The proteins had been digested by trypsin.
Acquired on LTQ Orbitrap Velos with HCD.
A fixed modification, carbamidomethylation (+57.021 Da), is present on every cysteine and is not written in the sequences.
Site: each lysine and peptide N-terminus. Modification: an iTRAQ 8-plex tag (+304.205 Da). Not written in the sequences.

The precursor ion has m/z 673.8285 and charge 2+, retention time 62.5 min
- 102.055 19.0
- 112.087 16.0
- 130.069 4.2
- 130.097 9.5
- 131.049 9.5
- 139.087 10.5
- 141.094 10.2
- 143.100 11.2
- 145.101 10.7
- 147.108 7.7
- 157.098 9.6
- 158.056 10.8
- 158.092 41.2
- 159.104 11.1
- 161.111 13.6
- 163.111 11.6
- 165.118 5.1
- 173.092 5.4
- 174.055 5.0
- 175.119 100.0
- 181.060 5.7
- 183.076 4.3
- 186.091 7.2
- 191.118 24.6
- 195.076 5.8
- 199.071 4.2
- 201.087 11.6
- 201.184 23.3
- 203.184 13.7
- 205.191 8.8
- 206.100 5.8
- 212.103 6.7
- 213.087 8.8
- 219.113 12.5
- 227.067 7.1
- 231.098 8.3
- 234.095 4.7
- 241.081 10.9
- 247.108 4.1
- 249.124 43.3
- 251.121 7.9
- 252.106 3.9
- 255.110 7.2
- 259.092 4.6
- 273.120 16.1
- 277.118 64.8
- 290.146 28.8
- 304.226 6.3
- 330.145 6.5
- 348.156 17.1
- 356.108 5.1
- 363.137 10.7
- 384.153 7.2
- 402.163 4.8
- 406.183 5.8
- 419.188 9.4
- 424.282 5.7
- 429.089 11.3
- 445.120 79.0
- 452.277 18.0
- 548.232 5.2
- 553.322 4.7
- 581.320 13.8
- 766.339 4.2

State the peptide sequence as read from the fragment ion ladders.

Precursor neutral mass is 1345.642 Da (m/z 673.8285, charge state 2+).

The y series is read from the C-terminus and starts from water plus a proton (19.018):
y1 175.119: +156.101 = R
y2 290.146: +115.027 = D
y3 419.188: +129.042 = E
y4 548.232: +129.044 = E
y6 766.339: +218.107 = maybe A + F; order not shown
Beyond the last y ion, up to the whole peptide (MH+): 580.31 = maybe E + F, after taking off the terminal +304.21; order not shown

b ladder (N-terminus first), start = proton (1.007):
b1 452.277: +451.270 = F with the terminal +304.21
b2 581.320: +129.043 = E

Sequence with mass gaps: FE(218.107 Da)EEDR.

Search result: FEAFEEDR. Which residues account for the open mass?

AF weighs 218.106, for the gap of 218.107.
Whole peptide: calculated 1345.646 Da, measured 1345.642.

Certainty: secure
Peak assignments: 175.119 [y1]; 290.146 [y2]; 419.188 [y3]; 548.232 [y4]; 348.156 [y5^2]; 766.339 [y6]; 452.277 [b1]; 581.320 [b2]; 158.092 [y1-NH3]; 273.120 [y2-NH3]; 402.163 [y3-NH3]; 424.282 [a1]; 553.322 [a2]; 102.055 [Imm-E]; 112.087 [Imm-R-NH3]